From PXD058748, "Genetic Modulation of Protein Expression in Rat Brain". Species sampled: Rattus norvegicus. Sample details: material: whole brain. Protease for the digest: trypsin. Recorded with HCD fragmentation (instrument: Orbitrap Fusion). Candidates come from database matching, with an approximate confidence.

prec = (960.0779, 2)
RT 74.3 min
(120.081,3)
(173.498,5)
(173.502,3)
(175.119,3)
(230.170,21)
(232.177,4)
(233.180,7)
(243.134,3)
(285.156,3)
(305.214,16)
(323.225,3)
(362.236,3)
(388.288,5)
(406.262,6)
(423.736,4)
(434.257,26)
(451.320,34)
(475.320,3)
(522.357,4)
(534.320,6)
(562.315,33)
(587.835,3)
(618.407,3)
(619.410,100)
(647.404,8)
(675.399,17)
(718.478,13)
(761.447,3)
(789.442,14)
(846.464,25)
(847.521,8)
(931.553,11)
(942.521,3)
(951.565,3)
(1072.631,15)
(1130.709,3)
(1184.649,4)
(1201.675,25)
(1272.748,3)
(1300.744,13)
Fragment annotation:
y1 451.320
y2 522.357
y3 619.410
y4 718.478
y5 847.521
y8 1130.709
b1 434.257
b2 562.315
b3 675.399
b4 789.442
b5 846.464
b7 1072.631
b8 1201.675
b9 1300.744
b6-NH3 942.521
b8-NH3 1184.649
a1 406.262
a2 534.320
a3 647.404
a4 761.447
a9 1272.748
precursor-NH3^2+ 951.565
internal IE 243.134
internal ING 285.156
whole tag 305.214
Likeliest peptide: (tmtpro)-EQINGIIEVPAK(tmtpro)
Certainty: 99%
Modified residues: a TMTpro tag on the N-terminus and a TMTpro tag on K12
Formula: C74[13C]14H149N17[15N]4O25
Monoisotopic mass: 1918.1385 Da
Precursor error: +1.5 ppm
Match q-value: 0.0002
Order not shown by the fragments: none